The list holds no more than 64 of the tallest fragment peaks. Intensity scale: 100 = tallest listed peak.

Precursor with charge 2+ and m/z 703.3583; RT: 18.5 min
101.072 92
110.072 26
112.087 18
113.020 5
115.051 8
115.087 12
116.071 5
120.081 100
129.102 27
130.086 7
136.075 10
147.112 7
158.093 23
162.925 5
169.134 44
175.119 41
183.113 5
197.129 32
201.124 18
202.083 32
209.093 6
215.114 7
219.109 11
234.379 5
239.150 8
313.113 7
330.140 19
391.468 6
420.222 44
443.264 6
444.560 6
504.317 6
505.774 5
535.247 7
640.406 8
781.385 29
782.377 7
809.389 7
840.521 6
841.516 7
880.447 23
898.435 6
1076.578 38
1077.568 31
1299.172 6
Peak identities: 101.072 (Imm-Q), 112.087 (Imm-R-NH3), 120.081 (Imm-F), 158.093 (y1-NH3), 169.134 (internal PV-CO), 175.119 (y1), 197.129 (internal PV), 202.083 (b2), 215.114 (y2-NH3), 313.113 (b3-NH3), 330.140 (b3), 420.222 (y4), 443.264 (internal PVVF), 535.247 (y5), 781.385 (y7), 880.447 (y8), 1076.578 (y10)
Match: SNQPVVFVDSTGR
Probability correct: 0.99
Formula: C60H96N18O21; Theoretical neutral mass: 1404.6997 Da; Intensity explained: 68%; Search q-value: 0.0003; Measured neutral mass: 1404.702 Da

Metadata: Peptides were produced with trypsin as the protease. Dissociation method: HCD.